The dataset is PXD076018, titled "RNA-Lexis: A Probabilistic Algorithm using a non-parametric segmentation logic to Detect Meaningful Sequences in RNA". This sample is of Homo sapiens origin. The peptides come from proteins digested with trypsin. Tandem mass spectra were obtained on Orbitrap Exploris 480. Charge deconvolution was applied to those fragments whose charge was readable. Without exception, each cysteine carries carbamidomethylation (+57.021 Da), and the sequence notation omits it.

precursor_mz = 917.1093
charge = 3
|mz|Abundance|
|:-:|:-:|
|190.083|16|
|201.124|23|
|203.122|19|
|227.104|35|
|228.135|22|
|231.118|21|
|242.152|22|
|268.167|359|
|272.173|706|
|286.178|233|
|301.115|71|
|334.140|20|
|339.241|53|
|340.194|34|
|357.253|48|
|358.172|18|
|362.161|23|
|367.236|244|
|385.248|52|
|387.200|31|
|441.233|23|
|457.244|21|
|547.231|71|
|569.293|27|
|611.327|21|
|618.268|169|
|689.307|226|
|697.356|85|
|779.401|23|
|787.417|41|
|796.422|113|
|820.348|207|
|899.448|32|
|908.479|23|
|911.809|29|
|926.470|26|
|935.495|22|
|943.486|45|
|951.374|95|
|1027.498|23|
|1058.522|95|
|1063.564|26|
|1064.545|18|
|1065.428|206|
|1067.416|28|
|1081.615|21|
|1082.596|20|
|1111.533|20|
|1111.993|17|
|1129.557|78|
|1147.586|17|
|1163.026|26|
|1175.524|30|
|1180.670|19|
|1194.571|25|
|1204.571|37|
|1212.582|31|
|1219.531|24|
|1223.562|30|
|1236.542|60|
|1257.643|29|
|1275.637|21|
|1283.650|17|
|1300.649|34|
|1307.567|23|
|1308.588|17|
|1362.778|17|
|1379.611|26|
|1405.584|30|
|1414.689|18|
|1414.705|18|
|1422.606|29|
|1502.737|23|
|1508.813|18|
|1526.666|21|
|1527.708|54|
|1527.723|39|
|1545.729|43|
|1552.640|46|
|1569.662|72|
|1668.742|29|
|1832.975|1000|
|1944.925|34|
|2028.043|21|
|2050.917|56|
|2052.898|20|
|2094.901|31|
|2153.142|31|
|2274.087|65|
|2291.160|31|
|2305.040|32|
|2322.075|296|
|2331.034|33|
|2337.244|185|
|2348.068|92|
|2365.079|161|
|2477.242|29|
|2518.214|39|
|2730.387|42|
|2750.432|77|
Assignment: ALTVPELTQQVFDAK(carb)NMMAACDPR
Confidence in the match: probable, 90%
Competing matches: none
Calculated monoisotopic mass: 2748.3033 Da | Matched intensity: 50% | Cleavages seen: 15 of 23 | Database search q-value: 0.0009 | Protein match: Tubulin beta chain (TUBB, P07437) | Protein's organism: Homo sapiens | Precursor neutral mass: 2748.306 Da | Residues whose order the peaks leave open: A1-T3, P5-Q10, P23-R24
Matched peaks: int(TV) = 201.124, int(PE) = 227.104, int(QV) = 228.135, b3-H2O = 268.167, y2 = 272.173, b3 = 286.178, int(FDA) = 334.140, a4 = 357.253, int(TQQ) = 358.172, b4-H2O = 367.236, b4 = 385.248, y3 = 387.200, int(PELT) = 441.233, int(TQQV) = 457.244, y4 = 547.231, int(PELTQ) = 569.293, y5 = 618.268, y6 = 689.307, int(PELTQQ) = 697.356, y7 = 820.348, y8 = 951.374, b10-H2O = 1063.564, b10-NH3 = 1064.545, y9 = 1065.428, b11 = 1180.670, y21-H2O++ = 1223.562, y10 = 1236.542, y11 = 1307.567, y12-NH3 = 1405.584, y12 = 1422.606, y13-NH3 = 1552.640, y13 = 1569.662, y14 = 1668.742, y20-NH3 = 2348.068, y20 = 2365.079